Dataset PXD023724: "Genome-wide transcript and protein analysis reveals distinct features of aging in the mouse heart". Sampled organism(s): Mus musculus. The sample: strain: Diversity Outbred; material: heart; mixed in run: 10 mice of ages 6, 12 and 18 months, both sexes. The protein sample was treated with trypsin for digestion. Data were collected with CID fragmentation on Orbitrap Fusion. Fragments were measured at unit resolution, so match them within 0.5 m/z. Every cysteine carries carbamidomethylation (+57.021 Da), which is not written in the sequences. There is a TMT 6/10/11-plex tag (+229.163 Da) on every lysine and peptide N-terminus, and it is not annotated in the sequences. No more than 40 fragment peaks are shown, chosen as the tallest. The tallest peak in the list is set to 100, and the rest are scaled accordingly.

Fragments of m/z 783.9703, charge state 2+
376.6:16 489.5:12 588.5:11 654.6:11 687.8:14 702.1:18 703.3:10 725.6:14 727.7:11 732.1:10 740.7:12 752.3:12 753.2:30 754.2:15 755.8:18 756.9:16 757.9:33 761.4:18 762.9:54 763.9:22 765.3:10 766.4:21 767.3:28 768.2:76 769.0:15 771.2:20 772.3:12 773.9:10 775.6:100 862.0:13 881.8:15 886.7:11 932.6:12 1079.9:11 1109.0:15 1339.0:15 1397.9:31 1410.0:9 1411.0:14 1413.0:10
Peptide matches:
* TEQVIMFLK, almost certain, 99%
PTMs: only the fixed ones; Precursor error: +0.2 ppm; Explained intensity: 7%; Backbone bonds with an ion: 4 of 8; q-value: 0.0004; Organism: Mus musculus; Measured neutral mass: 1565.926 Da; Residues whose order the peaks leave open: T1-Q3, I5-F7
Peak assignments: 376.6 [y1], 489.5 [y2], 588.5 [b3], 687.8 [b4]